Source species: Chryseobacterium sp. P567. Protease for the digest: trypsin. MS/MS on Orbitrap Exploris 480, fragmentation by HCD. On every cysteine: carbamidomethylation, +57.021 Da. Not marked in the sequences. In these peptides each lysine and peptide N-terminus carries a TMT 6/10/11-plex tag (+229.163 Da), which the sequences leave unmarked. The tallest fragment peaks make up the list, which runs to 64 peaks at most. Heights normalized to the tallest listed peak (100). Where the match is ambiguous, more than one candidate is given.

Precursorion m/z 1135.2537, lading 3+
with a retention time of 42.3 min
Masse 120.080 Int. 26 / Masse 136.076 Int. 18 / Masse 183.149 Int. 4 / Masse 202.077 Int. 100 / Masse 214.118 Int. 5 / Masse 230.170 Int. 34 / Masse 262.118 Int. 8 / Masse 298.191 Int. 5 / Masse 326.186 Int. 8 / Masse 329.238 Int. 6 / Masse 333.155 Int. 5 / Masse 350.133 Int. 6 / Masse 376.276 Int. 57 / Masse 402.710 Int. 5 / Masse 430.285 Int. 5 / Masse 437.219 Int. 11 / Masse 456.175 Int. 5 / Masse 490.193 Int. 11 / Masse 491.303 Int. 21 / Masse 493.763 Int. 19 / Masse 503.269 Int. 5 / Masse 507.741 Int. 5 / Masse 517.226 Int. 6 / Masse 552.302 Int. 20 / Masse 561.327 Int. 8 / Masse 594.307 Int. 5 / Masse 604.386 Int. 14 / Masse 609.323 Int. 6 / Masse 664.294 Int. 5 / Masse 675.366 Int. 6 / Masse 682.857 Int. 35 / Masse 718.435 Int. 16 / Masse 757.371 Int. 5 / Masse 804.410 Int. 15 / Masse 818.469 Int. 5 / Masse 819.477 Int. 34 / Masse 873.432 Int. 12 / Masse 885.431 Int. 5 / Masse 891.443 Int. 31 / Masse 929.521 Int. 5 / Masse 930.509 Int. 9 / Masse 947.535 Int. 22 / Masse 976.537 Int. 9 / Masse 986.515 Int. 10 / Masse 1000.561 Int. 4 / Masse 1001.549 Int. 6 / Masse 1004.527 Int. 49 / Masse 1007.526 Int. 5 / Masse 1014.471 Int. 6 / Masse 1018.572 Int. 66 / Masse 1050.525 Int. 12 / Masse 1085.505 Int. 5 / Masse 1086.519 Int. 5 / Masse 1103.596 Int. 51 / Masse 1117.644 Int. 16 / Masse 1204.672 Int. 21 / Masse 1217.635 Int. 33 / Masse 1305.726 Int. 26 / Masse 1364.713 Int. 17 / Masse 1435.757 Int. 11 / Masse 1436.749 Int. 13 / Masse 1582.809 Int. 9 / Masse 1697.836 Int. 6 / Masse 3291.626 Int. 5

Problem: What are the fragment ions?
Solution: 1018.572 (y7), 376.276 (y1), 1103.596 (b8), 1004.527 (b7), 230.170 (tag ion), 819.477 (y5), 1217.635 (b9), 891.443 (b6), 1305.726 (y10), 120.080 (immonium F), 947.535 (y6), 1204.672 (y9), 491.303 (y2), 1364.713 (b10), 1117.644 (y8), 718.435 (y4), 804.410 (b5), 604.386 (y3), 873.432 (b6-H2O), 986.515 (b7-H2O), 976.537 (a7), 930.509 (y6-NH3), 1582.809 (b12), 262.118 (internal NF), 561.327 (b3), 329.238 (b1), 1001.549 (y7-NH3), 350.133 (internal FDS), 1697.836 (b13), 675.366 (b4), 214.118 (internal VN), 430.285 (b2), 929.521 (y6-H2O), 333.155 (internal NFA), 1000.561 (y7-H2O)

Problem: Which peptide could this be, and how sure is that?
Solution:
#1 VTMNESIVNFAFDSSNLTSVAQTNLDK | very high

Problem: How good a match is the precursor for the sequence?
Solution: +0.3 ppm, based on a calculated m/z of 1135.2534.

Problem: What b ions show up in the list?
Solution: b1, b2, b3, b4, b5, b6, b7, b8, b9, b10, b12 and b13.

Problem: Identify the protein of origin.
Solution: OmpA family protein (EU348_16820, A0A411DQU0, Chryseobacterium indologenes), residues 106 to 132.